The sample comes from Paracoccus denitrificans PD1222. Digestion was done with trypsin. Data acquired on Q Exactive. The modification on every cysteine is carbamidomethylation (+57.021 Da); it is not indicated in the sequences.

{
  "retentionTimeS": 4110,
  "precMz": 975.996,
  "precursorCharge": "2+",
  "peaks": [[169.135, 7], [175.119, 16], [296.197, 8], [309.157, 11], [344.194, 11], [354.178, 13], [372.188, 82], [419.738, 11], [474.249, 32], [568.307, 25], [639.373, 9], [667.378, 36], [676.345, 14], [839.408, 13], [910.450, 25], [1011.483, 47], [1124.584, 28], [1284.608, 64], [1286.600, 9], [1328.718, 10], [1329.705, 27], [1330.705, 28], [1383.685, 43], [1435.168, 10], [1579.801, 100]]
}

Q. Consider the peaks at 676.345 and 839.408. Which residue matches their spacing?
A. Subtraction gives 163.063, which matches the residue mass of tyrosine (Y) (163.063).

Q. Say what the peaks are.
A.
175.119,y1 +R
474.249,y4 +PMA
676.345,y6 +TT
839.408,y7 +Y
910.450,y8 +A
1124.584,y10 +LT
1284.608,y11 +C
1383.685,y12 +V
1579.801,y14 +PV
372.188,b4
568.307,b6 +PV
667.378,b7 +V
354.178,b4-18
344.194,a4
296.197,internal PVV

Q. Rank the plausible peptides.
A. KGGEPVVCLTAYTTPMAR, probability 99%

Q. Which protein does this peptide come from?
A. 3-methyl-2-oxobutanoate hydroxymethyltransferase (panB, A1B2L0), residues 20 to 37.

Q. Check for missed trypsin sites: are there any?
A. 1 (after K1).